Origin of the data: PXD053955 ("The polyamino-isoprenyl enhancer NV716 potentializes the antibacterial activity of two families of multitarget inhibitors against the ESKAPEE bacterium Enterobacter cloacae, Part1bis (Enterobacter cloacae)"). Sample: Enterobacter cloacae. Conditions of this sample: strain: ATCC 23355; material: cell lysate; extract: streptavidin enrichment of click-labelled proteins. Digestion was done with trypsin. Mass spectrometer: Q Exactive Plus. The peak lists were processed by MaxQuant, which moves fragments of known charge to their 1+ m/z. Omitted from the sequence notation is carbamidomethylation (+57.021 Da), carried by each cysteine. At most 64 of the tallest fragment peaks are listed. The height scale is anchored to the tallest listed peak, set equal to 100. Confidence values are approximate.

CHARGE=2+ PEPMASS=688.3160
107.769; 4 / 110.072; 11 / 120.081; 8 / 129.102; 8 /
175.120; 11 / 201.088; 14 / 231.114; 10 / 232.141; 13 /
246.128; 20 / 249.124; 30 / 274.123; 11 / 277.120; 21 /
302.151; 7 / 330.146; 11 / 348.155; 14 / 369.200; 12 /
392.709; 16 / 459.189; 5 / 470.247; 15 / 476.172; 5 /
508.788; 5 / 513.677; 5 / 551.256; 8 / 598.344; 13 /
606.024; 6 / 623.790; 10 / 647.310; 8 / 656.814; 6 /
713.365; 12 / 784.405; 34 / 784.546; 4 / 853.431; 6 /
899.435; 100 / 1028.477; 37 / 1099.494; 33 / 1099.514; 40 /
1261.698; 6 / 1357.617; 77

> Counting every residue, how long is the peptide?
It has 12 residues.

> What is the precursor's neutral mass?
1374.617 Da [(m/z − 1.00728) × 2].

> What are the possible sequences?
{"EFAEN(+0.98)ADKTHGR": "confident, 99%"}

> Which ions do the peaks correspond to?
  175.120 y1
  232.141 y2
  369.200 y3
  470.247 y4
  598.344 y5
  713.365 y6
  784.405 y7
  392.709 y7++
  899.435 y8
  1028.477 y9
  1099.514 y10
  623.790 y11++
  277.120 b2
  348.155 b3
  330.146 b3-H2O
  459.189 b4-H2O
  249.124 a2
  201.088 int AE
  110.072 H immonium
  120.081 F immonium

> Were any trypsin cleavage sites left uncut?
It contains 1, located after K8.